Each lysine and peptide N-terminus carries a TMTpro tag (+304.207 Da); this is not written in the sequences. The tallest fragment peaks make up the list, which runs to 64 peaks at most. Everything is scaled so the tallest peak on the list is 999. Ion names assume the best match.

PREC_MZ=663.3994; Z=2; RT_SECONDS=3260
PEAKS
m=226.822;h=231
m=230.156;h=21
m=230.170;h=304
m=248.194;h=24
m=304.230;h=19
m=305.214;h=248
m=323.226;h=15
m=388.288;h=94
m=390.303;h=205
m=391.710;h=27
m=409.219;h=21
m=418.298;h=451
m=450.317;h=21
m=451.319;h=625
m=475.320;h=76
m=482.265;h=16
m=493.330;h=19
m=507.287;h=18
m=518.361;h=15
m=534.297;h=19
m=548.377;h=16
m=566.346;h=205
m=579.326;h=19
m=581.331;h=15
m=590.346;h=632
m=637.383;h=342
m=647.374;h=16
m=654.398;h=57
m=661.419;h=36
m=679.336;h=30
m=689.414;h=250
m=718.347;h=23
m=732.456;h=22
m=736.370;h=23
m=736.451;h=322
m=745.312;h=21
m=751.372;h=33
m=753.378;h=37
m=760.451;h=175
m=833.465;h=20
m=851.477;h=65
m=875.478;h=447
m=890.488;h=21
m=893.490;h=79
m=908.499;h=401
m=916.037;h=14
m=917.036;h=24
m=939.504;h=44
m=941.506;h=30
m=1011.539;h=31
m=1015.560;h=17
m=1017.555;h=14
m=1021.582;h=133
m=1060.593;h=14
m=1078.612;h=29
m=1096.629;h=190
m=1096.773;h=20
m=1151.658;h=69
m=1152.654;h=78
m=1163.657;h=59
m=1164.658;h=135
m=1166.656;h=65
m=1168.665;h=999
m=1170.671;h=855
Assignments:
590.346 → b3
451.319 → y1
418.298 → b1
875.478 → b6
908.499 → y6
637.383 → y3
736.451 → y4
689.414 → b4
305.214 → cleaved tag
390.303 → a1
566.346 → y2
760.451 → b5
475.320 → b2
851.477 → y5
654.398 → p-H2O++
661.419 → a4
732.456 → a5
890.488 → y6-H2O
833.465 → y5-H2O
Proposed peptide: IGDVADK, 99%
Modifications: only the fixed ones | Molecular formula: C46[13C]14H102N10[15N]4O18

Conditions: The protease used was trypsin. Analysis was carried out on Orbitrap Fusion Lumos.